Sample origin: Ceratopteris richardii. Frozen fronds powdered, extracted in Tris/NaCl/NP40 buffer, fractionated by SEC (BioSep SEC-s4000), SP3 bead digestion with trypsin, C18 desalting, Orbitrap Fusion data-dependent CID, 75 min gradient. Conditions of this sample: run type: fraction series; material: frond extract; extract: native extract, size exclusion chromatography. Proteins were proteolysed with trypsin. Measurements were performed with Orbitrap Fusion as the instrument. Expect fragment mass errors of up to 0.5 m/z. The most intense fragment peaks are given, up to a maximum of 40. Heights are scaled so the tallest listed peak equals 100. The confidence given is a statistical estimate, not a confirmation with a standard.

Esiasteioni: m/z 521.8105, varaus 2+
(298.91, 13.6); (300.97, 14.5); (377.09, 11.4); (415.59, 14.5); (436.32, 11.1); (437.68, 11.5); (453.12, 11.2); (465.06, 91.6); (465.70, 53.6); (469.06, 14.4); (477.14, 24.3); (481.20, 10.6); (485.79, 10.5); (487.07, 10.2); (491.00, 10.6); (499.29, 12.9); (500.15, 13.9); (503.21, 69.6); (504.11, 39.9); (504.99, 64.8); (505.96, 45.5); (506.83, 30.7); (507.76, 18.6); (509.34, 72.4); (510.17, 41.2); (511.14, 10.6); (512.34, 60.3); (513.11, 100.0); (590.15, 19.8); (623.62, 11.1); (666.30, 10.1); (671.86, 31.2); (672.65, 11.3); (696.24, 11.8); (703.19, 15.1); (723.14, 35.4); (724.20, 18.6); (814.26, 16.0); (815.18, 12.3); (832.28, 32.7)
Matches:
1) LPELISTAAK - 99%
Mods: none
Theoretical neutral mass: 1041.6070 Da
Error: -0.5 ppm
Share of listed intensity explained: 24%
Cleavages seen: 5 of 9
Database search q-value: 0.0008
Species: Ceratopteris richardii
Order not fixed by the main ion series: S6-K10
Assignments:
| m/z | ion |
|---|---|
| 477.14 | y5 |
| 590.15 | y6 |
| 703.19 | y7 |
| 832.28 | y8 |
| 465.06 | y9^2 |
| 453.12 | b4 |
| 814.26 | y8-18 |
| 512.34 | precursor-18^2 |